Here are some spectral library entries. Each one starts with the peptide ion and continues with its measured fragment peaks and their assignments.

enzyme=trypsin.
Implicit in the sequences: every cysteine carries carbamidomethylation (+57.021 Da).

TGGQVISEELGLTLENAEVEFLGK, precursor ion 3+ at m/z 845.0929
> 86.089	34
> 86.097	31 imm(L/I)
> 129.093	23
> 143.111	22
> 186.071	22
> 197.120	16
> 204.126	38
> 215.132	15
> 216.086	15
> 226.106	29
> 229.115	32
> 233.118	19
> 243.092	15
> 243.126	25
> 254.139	28
> 259.082	34
> 272.153	15
> 277.111	19
> 285.151	25
> 300.150	19
> 315.118	25
> 317.211	26
> 342.174	32 internal-GGQV
> 344.143	62
> 346.119	28
> 367.224	15
> 398.191	15
> 412.210	19
> 413.203	26
> 415.211	28
> 425.207	16 b5-H2O
> 426.187	38
> 429.187	22
> 443.207	53
> 443.224	28 b5
> 452.225	15
> 464.272	82
> 468.233	19
> 487.178	16
> 495.264	16
> 507.211	19
> 513.241	19
> 516.223	25
> 528.305	19
> 539.279	25 b6-NH3
> 556.291	54
> 556.319	19 b6
> 593.326	45 y5
> 613.304	17
> 625.302	19
> 629.309	15
> 640.320	16
> 641.267	16
> 643.336	25 b7
> 647.340	28
> 654.329	17
> 658.285	15
> 672.271	15
> 682.342	19
> 692.398	34 y6
> 712.352	16
> 754.374	19 b8-H2O
> 772.372	24 b8
> 803.344	15
> 812.421	24
> 821.396	15
> 821.447	25 y7
> 822.437	28
> 824.416	16
> 843.407	29
> 861.480	15
> 862.447	22
> 883.395	29
> 892.478	29 y8
> 893.463	19
> 901.413	50 b9
> 914.420	16
> 931.482	29
> 940.442	15
> 989.494	16 y18 2+
> 1006.485	28
> 1006.507	78 y9
> 1014.515	25 b10
> 1015.484	19
> 1025.537	25
> 1054.506	16 b11-NH3
> 1055.541	15
> 1071.557	19
> 1117.527	60
> 1135.543	100 y10
> 1135.604	28
> 1139.569	19
> 1184.629	15 b12
> 1185.608	19
> 1248.632	28 y11
> 1249.614	40
> 1267.632	29 b13-H2O
> 1269.631	19
> 1349.692	30 y12
> 1711.825	22
Chance of being right: 0.99